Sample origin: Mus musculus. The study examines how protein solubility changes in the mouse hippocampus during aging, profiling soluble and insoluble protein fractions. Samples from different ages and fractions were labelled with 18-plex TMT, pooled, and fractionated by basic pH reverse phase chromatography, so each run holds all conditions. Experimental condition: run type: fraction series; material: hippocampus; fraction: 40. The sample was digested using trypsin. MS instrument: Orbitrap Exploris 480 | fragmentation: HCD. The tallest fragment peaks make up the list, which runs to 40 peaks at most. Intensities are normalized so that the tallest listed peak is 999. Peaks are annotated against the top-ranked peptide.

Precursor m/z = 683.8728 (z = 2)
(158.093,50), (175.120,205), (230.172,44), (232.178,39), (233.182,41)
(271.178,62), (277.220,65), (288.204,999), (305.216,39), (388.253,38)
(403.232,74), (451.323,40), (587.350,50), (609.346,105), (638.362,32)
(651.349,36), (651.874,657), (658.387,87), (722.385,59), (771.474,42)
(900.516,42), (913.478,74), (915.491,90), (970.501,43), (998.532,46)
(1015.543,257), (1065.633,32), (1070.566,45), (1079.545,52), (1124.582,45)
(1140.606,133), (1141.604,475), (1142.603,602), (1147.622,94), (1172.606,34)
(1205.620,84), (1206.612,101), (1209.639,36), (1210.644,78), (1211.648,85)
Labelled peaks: 175.120 (y1); 288.204 (y2); 403.232 (y3); 915.491 (y8); 651.349 (b3); 722.385 (b4); 1079.545 (b7); 158.093 (y1-NH3); 271.178 (y2-NH3); 587.350 (b3-CH4SO); 658.387 (b4-CH4SO); 771.474 (b5-CH4SO); 900.516 (b6-CH4SO); 1015.543 (b7-CH4SO); 651.874 (precursor-CH4SO++); 305.216 (tag ion)
Top candidate: [TMTpro]-M[Oxidation]AQALEDLR
ID confidence: 99%
Modified residues: a TMTpro tag on the N-terminus and oxidation on M1
Monoisotopic mass: 1365.7247 Da
Error: +4.6 ppm
Explained intensity: 54%
Protein match: Lamin-B2 (Lmnb2, P21619)
Location: 234-242
Species: Mus musculus
Order not fixed by the main ion series: A2-Q3, L5-E6